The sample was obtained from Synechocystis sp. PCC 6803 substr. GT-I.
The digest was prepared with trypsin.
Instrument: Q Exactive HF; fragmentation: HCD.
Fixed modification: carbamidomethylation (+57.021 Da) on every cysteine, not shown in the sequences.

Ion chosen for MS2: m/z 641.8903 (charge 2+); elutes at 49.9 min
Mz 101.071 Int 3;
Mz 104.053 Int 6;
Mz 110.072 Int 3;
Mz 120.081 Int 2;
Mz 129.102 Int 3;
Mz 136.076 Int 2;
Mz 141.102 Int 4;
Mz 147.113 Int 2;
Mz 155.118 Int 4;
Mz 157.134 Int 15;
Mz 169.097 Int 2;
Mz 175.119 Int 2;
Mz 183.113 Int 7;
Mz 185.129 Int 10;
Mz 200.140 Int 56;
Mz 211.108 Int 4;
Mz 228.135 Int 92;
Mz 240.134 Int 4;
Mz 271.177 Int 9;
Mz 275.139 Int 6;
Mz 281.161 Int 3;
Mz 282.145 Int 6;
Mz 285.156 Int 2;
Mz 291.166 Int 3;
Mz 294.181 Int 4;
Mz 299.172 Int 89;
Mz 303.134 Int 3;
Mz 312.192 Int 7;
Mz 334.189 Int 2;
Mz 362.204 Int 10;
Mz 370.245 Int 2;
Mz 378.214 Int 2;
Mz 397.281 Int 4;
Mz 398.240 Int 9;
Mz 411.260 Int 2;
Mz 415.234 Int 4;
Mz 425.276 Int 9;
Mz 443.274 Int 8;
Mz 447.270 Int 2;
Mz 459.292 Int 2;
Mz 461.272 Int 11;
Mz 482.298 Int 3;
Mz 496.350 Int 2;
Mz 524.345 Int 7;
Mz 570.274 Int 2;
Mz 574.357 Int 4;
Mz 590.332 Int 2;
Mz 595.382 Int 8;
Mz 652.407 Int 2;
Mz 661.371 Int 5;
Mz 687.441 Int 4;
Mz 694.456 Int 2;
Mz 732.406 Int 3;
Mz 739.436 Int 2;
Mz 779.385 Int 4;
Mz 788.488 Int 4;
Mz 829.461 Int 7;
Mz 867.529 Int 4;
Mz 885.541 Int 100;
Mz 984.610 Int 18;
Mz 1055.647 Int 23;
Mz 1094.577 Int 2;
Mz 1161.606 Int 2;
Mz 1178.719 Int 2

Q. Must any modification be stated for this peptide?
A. No, there is none to report.

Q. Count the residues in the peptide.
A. Peptide length = 13 residues.

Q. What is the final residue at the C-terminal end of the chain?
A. K, lysine.

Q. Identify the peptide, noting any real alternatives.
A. {"NLAVPTLIVAGSK": "almost certain, 99%"}

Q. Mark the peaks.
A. 147.113 is y1 | 291.166 is y3 | 362.204 is y4 | 461.272 is y5 | 574.357 is y6 | 687.441 is y7 | 788.488 is y8 | 885.541 is y9 | 443.274 is y9(2+) | 984.610 is y10 | 1055.647 is y11 | 228.135 is b2 | 299.172 is b3 | 398.240 is b4 | 129.102 is y1-H2O | 867.529 is y9-H2O | 211.108 is b2-NH3 | 281.161 is b3-H2O | 282.145 is b3-NH3 | 200.140 is a2 | 271.177 is a3 | 370.245 is a4 | 157.134 is internal-LA-CO | 185.129 is internal-LA | 294.181 is internal-PTL-H2O | 312.192 is internal-PTL | 397.281 is internal-LIVA | 411.260 is internal-VPTL | 425.276 is internal-PTLI | 524.345 is internal-PTLIV | 595.382 is internal-PTLIVA